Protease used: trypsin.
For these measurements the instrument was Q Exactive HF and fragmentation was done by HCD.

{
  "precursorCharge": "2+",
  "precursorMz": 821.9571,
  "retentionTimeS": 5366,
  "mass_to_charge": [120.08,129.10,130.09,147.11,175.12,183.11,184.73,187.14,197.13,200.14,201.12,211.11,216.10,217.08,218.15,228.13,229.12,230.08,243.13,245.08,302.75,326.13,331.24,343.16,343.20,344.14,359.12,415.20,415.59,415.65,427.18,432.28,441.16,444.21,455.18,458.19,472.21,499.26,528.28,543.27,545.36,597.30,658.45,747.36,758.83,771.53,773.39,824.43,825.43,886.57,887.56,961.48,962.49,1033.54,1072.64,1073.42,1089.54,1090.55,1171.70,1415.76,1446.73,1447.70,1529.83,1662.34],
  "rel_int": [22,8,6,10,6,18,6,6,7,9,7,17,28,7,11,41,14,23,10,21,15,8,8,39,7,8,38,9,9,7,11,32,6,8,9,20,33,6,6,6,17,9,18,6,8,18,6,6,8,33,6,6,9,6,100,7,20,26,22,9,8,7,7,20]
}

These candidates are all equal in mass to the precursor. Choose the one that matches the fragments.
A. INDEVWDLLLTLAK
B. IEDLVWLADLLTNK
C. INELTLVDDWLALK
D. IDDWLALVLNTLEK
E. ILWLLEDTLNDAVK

INDEVWDLLLTLAK, choice A.

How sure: 0.99
Assignments: 129.10 = y1-H2O | 130.09 = y1-NH3 | 147.11 = y1 | 200.14 = a2 | 201.12 = y2-NH3 | 211.11 = b2-NH3 | 217.08 = internal DE-CO | 218.15 = y2 | 228.13 = b2 | 229.12 = internal EV | 230.08 = internal ND | 245.08 = internal DE | 326.13 = b3-NH3 | 331.24 = y3 | 343.16 = b3 | 359.12 = internal NDE | 415.20 = internal EVW | 432.28 = y4 | 455.18 = b4-NH3 | 458.19 = internal NDEV | 472.21 = b4 | 528.28 = internal WDLL | 545.36 = y5 | 658.45 = y6 | 771.53 = y7 | 886.57 = y8 | 1072.64 = y9 | 1171.70 = y10 | 1415.76 = y12 | 1529.83 = y13
Likely co-fragmented peptide: SQTDLELEVENLGAHLNAYTSR, 3+, precursor 820.74. Ions: 175.12 = y1 | 216.10 = b2 | 597.30 = y5 | 824.43 = y7 | 961.48 = y8 | 1089.54 = y10